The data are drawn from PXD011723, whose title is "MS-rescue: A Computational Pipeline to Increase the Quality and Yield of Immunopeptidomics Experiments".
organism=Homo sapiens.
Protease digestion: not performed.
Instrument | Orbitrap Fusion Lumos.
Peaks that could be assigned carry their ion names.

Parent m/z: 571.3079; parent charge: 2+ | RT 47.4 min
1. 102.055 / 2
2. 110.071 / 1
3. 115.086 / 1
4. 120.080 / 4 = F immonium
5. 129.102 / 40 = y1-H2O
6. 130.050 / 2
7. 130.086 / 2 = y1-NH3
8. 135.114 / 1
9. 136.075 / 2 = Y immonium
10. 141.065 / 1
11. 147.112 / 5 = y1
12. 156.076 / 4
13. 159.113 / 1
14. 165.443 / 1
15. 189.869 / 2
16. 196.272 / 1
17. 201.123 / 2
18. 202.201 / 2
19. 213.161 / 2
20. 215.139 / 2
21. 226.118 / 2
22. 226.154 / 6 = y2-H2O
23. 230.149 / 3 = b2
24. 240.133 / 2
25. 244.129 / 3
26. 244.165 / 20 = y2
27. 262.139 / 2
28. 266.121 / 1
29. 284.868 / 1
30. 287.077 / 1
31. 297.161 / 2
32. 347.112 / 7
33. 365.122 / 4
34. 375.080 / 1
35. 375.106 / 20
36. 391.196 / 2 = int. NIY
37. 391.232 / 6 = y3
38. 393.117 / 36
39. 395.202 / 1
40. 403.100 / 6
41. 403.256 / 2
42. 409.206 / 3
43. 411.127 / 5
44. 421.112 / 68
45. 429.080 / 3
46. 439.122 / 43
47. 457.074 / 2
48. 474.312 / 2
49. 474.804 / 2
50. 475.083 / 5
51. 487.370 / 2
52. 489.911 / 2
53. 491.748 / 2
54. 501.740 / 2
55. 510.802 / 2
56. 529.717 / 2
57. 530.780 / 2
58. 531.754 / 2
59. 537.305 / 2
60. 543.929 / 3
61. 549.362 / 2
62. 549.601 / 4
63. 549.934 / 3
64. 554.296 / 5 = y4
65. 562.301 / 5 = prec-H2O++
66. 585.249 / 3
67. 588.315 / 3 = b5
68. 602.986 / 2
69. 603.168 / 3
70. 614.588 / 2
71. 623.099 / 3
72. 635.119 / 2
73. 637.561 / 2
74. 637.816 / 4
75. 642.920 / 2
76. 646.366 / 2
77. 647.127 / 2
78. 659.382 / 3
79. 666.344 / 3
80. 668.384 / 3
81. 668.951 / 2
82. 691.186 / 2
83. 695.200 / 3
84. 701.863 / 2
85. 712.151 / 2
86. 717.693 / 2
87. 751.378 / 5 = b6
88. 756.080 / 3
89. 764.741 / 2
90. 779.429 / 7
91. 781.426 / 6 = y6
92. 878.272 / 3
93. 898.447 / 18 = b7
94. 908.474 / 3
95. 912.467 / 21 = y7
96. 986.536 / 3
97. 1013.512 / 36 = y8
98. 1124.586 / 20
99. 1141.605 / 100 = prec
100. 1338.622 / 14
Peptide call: KTMNIYFPK
Confidence: almost certain
Modifications: none | Error: +1.0 ppm | Explained intensity: 43% | Bond coverage: 7 of 8 | Protein: Phospholipase A-2-activating protein (PLAA, Q9Y263)